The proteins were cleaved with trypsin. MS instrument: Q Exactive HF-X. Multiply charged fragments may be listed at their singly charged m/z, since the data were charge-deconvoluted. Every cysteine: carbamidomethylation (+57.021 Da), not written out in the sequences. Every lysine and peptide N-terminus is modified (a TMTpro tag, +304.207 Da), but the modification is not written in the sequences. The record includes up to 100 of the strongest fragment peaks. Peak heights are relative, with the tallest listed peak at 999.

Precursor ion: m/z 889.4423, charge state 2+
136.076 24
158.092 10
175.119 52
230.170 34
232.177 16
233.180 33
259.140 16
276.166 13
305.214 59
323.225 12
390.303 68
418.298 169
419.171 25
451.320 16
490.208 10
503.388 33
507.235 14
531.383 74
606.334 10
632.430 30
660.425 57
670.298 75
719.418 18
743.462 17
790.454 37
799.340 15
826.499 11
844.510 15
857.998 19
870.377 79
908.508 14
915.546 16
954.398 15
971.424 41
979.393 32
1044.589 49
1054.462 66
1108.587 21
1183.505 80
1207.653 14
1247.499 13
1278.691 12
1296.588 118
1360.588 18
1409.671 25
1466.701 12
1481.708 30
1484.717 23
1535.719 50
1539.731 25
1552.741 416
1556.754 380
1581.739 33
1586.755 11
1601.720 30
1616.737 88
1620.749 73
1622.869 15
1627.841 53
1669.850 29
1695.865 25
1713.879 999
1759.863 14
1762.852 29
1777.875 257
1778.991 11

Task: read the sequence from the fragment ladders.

Given a precursor m/z of 889.4423 and a charge of 2+, the neutral mass equals 1776.870 Da.

Reading the y ions from the C-terminus, with water plus a proton (19.018) as the start:
y1 175.119: +156.101 = R
y2 276.166: +101.047 = T
y4 507.235: +231.069 = a gap that could be A + C(+57.02)
y5 670.298: +163.063 = Y
y6 799.340: +129.042 = E
y7 870.377: +71.037 = A
y8 971.424: +101.047 = T
y10 1247.499: +276.075 = a gap that could be E + M(+15.99)
y11 1360.588: +113.089 = L/I
Intact peptide (MH+) less the final y ion: 417.29 = L/I with the terminal +304.21

The b series goes from the N-terminus, and its starting value is a proton (1.007):
b1 418.298: +417.291 = L/I with the terminal +304.21
b2 531.383: +113.085 = L/I
b3 660.425: +129.042 = E
b5 908.508: +248.083 = a gap that could be M(+15.99) + T
b7 1108.587: +200.079 = a gap that could be A + E

b 660.425 plus y 971.424 differs from the neutral mass plus two protons by 147.04 = M(+15.99)

Sequence with mass gaps: LLEM[Oxidation]TAEY[gap 231.069]TR. L = Leu or Ile.

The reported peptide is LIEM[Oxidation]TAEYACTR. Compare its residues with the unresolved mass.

Gap 231.069 -> AC[Carbamidomethyl] (231.068)
The peptide's calculated mass is 1776.871 Da.

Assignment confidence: firm, 99%
What each peak is:
immonium Y 136.076
y1-NH3 158.092
y1 175.119
y2-NH3 259.140
y2 276.166
tag ion 305.214
a1 390.303
b1 418.298
y3-NH3 419.171
y4-NH3 490.208
a2 503.388
y4 507.235
b2 531.383
a3 632.430
b3 660.425
y5 670.298
b4-CH4SO 743.462
y6 799.340
b5-CH4SO 844.510
y7 870.377
b5 908.508
b6-CH4SO 915.546
y8-NH3 954.398
y8 971.424
b7-CH4SO 1044.589
y9-CH4SO 1054.462
b7 1108.587
y10-CH4SO 1183.505
b8-CH4SO 1207.653
y10 1247.499
b9-CH4SO 1278.691
y11-CH4SO 1296.588
y11 1360.588
b10-H2O 1484.717
precursor 1777.875